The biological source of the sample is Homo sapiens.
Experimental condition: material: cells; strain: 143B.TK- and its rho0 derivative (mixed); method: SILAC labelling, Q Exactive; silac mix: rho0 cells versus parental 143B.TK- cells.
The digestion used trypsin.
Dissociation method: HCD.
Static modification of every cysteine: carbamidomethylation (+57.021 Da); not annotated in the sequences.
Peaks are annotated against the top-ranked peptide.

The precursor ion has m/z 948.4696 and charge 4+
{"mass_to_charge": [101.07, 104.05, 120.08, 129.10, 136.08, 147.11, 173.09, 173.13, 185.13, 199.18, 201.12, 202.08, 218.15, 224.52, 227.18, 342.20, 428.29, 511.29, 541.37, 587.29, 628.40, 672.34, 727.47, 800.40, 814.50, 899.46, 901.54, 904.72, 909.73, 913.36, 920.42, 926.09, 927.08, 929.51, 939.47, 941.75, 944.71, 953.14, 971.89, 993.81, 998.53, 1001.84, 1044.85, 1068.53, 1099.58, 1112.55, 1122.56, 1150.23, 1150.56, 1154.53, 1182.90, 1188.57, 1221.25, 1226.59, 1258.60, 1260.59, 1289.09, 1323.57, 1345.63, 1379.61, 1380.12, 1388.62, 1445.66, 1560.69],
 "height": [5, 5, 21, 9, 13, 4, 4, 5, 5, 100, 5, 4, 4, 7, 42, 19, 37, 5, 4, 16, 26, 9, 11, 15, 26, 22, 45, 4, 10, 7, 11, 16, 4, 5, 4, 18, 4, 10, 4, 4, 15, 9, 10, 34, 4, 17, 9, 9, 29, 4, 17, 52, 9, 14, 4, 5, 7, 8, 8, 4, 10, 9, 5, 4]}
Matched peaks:
ion	m/z
y1+	147.11
y2+	218.15
y4+	428.29
y5+	541.37
y6+	628.40
y7+	727.47
y8+	814.50
y9+	901.54
y27+++	1001.84
y28+++	1044.85
y29+++	1068.53
y31+++	1150.23
y32+++	1188.57
b2+	227.18
b3+	342.20
b5+	587.29
b24++	1388.62
b24+++	926.09
y1-H2O+	129.10
y2-NH3+	201.12
b24-NH3++	1380.12
a2+	199.18
int. LA	185.13
int. NS	202.08
imm(Q)	101.07
imm(M)	104.05
imm(F)	120.08
y31+++ 13C	1150.56
Best match: LLDNMAEFFRPTEQDLQHGNSMNSLSSVSLPLAK selected as M+1 (prob. 45%) / LLDNMAEFFRPTEQDLQHGN(deam)SMNSLSSVSLPLAK (prob. 15%) / LLDNMAEFFRPTEQDLQHGNSMN(deam)SLSSVSLPLAK (prob. 10%) / LLDNMAEFFRPTEQDLQ(deam)HGNSMNSLSSVSLPLAK (prob. 10%) / something else (prob. 20%)
Precursor neutral mass: 3789.849 Da (M+1 peak)